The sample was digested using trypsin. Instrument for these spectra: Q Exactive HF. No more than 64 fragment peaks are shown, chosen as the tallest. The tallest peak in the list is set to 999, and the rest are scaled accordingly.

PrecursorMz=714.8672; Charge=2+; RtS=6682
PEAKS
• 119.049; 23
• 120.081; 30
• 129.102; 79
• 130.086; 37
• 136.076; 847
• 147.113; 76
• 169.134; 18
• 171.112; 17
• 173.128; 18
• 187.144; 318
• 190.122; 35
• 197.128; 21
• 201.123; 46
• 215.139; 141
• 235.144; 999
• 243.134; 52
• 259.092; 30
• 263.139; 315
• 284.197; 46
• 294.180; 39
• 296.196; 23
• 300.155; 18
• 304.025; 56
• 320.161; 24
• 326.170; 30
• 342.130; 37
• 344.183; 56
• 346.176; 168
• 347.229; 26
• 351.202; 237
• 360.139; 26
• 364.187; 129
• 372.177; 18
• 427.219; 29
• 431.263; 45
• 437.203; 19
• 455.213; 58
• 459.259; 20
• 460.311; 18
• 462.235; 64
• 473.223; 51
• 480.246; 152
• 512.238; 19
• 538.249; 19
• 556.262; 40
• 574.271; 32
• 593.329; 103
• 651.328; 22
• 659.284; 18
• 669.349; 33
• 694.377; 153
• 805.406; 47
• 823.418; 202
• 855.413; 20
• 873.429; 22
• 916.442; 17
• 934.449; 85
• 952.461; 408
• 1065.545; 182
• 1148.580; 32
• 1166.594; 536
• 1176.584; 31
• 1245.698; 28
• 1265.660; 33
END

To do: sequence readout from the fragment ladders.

Precursor record: m/z 714.8672 | charge 2+ | neutral mass 1427.720 Da.

From a start of water plus a proton (19.018), the y ions read from the C-terminal end:
y1 147.113: +128.095 = K
y2 294.180: +147.067 = F
y3 351.202: +57.022 = G
y4 480.246: +129.044 = E
y5 593.329: +113.083 = L/I
y6 694.377: +101.048 = T
y7 823.418: +129.041 = E
y8 952.461: +129.043 = E
y9 1065.545: +113.084 = L/I
y10 1166.594: +101.049 = T
y11 1265.660: +99.066 = V
Delta (MH+ - last y): 163.07 = Y

From a start of one proton (1.007), the b ions read from the N-terminal end:
b2 263.139: +262.132 = a gap (could be V + Y, in either order)
b3 364.187: +101.048 = T

Peptide: YVTLEETLEGFK | calculated mass: 1427.718 Da. Caveat: nothing in these steps tells L from I.

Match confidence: secure
Matched peaks: a2 = 235.144, imm. Y = 136.076, y10 = 1166.594, y8 = 952.461, int TL-CO = 187.144, b2 = 263.139, y3 = 351.202, y7 = 823.418, y9 = 1065.545, b3-H2O = 346.176, y6 = 694.377, y4 = 480.246, int TL = 215.139, b3 = 364.187, y5 = 593.329, y8-H2O = 934.449, y1-H2O = 129.102, y1 = 147.113, y4-H2O = 462.235, int TLE = 344.183, int LE = 243.134, int TLEE = 473.223, y7-H2O = 805.406, int VT = 201.123, y2 = 294.180, y1-NH3 = 130.086, int EET-H2O = 342.130, y11 = 1265.660, y10-H2O = 1148.580, int TLE-H2O = 326.170, int EE = 259.092, imm. F = 120.081, int EET = 360.139, int TL-H2O = 197.128, b4-H2O = 459.259, int LEE = 372.177, int VT-CO = 173.128, int LEG = 300.155